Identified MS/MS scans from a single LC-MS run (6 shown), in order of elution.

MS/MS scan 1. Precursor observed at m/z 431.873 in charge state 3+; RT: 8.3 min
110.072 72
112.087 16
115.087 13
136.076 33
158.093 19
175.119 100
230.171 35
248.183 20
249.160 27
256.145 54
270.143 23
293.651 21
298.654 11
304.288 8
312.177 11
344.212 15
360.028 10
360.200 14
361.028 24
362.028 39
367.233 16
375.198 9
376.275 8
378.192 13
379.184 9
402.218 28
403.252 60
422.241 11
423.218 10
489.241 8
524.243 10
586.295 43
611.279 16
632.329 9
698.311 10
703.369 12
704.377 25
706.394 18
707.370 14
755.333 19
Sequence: [TMT6plex]-DGHGSSSFDR
Confidence: 0.99
Modifications: a TMT 6/10/11-plex tag on the N-terminus
Molecular formula: C50[13C]4H81N16[15N]O20
Share of listed intensity explained: 39%
Bonds covered: 6 of 9
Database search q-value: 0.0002
Protein match: Pre-mRNA-splicing factor 38B (Prpf38b, Q6AXY7)
Residues: 284-293
Species: Rattus norvegicus
What each peak is: immonium H at 110.072 | immonium R-NH3 at 112.087 | y1-NH3 at 158.093 | y1 at 175.119 | intact tag at 230.171 | b3²⁺ at 270.143 | b4²⁺ at 298.654 | b2 at 402.218 | y4 at 524.243 | y5 at 611.279 | y6 at 698.311 | y7 at 755.333

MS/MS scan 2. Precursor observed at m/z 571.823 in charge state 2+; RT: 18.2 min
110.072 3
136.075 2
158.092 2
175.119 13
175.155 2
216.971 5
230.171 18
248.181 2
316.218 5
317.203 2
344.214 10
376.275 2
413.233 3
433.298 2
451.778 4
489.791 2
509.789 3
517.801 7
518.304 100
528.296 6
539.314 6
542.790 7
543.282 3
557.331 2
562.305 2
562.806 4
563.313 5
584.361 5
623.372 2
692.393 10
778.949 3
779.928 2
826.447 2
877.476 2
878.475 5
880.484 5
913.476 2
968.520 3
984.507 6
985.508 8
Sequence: [TMT6plex]-SGPLPSAER
Confidence: 0.90
Modifications: a TMT 6/10/11-plex tag on the N-terminus
Molecular formula: C46[13C]4H84N13[15N]O16
Share of listed intensity explained: 18%
Bonds covered: 3 of 8
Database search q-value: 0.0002
Protein match: Exosome complex component 10 (Exosc10, D4A1X2)
Residues: 593-601
Species: Rattus norvegicus
What each peak is: y1-NH3 at 158.092 | y1 at 175.119 | intact tag at 230.171 | b1 at 317.203 | prec-NH3²⁺ at 563.313 | b4 at 584.361 | y8 at 826.447 | b8 at 968.520

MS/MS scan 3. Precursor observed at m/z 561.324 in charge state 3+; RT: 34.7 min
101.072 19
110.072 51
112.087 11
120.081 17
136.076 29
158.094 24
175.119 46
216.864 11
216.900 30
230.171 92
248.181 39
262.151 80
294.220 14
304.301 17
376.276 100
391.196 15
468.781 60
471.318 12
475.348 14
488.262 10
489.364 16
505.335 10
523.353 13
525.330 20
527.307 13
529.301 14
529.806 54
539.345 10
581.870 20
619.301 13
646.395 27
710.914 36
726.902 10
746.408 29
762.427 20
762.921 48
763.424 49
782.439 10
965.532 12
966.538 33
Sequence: [TMT6plex]-K[TMT6plex]YADLLEESR
Confidence: 0.99
Modifications: a TMT 6/10/11-plex tag on the N-terminus and a TMT 6/10/11-plex tag on K1
Molecular formula: C69[13C]8H126N16[15N]2O23
Share of listed intensity explained: 44%
Bonds covered: 7 of 9
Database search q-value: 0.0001
Protein match: Taxilin gamma (Txlng, A0A0G2QC39)
Residues: 165-174
Species: Rattus norvegicus
What each peak is: immonium R-NH3 at 112.087 | immonium Y at 136.076 | y1-NH3 at 158.094 | y1 at 175.119 | intact tag at 230.171 | y2 at 262.151 | b1²⁺ at 294.220 | y3 at 391.196 | b4²⁺ at 468.781 | b5²⁺ at 525.330 | b6²⁺ at 581.870 | b7²⁺ at 646.395 | b8²⁺ at 710.914 | y6 at 746.408

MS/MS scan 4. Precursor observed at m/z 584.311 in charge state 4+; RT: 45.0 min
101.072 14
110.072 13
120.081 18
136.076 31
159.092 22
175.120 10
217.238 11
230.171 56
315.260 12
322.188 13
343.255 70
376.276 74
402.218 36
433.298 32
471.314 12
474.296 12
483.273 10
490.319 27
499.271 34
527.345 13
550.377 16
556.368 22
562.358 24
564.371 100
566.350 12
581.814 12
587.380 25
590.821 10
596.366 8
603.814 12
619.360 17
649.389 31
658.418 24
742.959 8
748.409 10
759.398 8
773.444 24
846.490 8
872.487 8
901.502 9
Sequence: [TMT6plex]-WLHGLESQIQSDDYGK[TMT6plex]
Confidence: 0.90
Modifications: a TMT 6/10/11-plex tag on the N-terminus and a TMT 6/10/11-plex tag on K16
Molecular formula: C99[13C]8H162N24[15N]2O32
Share of listed intensity explained: 31%
Bonds covered: 5 of 15
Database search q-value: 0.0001
Protein match: Spectrin beta chain (Sptbn1, A6JQC5)
Residues: 1395-1410
Species: Rattus norvegicus
What each peak is: immonium Q at 101.072 | immonium H at 110.072 | immonium Y at 136.076 | immonium W at 159.092 | intact tag at 230.171 | y1 at 376.276 | y2 at 433.298 | b6²⁺ at 483.273 | b8-H2O²⁺ at 581.814 | b8²⁺ at 590.821 | y3 at 596.366

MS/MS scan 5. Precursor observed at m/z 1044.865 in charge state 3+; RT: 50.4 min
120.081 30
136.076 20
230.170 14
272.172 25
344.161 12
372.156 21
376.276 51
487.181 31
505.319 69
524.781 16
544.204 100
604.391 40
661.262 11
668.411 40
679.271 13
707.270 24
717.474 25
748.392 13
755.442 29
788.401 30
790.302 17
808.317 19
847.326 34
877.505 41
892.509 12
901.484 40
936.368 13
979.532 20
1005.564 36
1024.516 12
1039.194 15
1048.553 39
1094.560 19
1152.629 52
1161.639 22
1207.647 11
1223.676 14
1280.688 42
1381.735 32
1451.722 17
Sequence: [TMT6plex]-QDSIDLFLGNYSVDELDSHSPLSVPR
Confidence: 0.90
Modifications: a TMT 6/10/11-plex tag on the N-terminus
Molecular formula: C135[13C]4H215N34[15N]O47
Share of listed intensity explained: 34%
Bonds covered: 12 of 25
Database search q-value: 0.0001
Protein match: Phosphatidylinositol-3-phosphatase SAC1 (Sacm1l, Q9ES21)
Residues: 492-517
Species: Rattus norvegicus
What each peak is: immonium F at 120.081 | immonium Y at 136.076 | intact tag at 230.170 | y2 at 272.172 | y6 at 668.411 | y7 at 755.442 | b5 at 788.401 | y8 at 892.509 | b6 at 901.484 | y9 at 979.532 | prec-NH3³⁺ at 1039.194 | b7 at 1048.553 | y10 at 1094.560 | b8 at 1161.639 | y11 at 1207.647 | y13 at 1451.722

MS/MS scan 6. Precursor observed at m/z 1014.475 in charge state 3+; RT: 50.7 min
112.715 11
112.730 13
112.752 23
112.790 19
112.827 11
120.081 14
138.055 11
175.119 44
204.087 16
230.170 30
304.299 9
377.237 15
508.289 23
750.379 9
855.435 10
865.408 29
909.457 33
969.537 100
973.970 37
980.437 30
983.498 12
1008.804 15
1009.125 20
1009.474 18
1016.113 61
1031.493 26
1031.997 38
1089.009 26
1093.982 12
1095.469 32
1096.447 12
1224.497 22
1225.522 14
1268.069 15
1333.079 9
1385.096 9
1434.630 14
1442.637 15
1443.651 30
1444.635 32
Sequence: [TMT6plex]-FC[Carbamidomethyl]NVDDDELREYC[Carbamidomethyl]IQAFESFVR
Confidence: 0.90
Modifications: a TMT 6/10/11-plex tag on the N-terminus, carbamidomethylation on C2 and carbamidomethylation on C13
Molecular formula: C130[13C]4H198N33[15N]O43S2
Share of listed intensity explained: 51%
Bonds covered: 10 of 21
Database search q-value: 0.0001
Protein match: Cullin-associated NEDD8-dissociated protein 1 (Cand1, P97536)
Residues: 263-284
Species: Rattus norvegicus
What each peak is: immonium F at 120.081 | y1 at 175.119 | intact tag at 230.170 | b1 at 377.237 | y4 at 508.289 | b4 at 750.379 | y7 at 855.435 | b5 at 865.408 | y14²⁺ at 909.457 | y15²⁺ at 973.970 | b6 at 980.437 | y8 at 983.498 | prec-NH3³⁺ at 1008.804 | y16²⁺ at 1031.493 | y16²⁺ iso1 at 1031.997 | y17²⁺ at 1089.009 | b15²⁺ at 1093.982 | b7 at 1095.469 | b8 at 1224.497 | y21²⁺ at 1333.079

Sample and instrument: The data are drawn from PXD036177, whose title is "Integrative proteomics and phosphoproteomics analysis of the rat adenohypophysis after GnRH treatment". Species of origin: Rattus norvegicus. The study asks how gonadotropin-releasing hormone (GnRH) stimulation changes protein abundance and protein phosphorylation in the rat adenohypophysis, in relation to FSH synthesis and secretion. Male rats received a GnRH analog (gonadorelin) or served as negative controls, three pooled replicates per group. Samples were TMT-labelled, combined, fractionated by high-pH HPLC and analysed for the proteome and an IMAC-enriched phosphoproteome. Experimental condition: material: adenohypophysis; multiplexed conditions: negative control and GnRH (gonadorelin) treated. The digest was prepared with trypsin. Acquisition details: instrument Q Exactive HF, fragmentation HCD.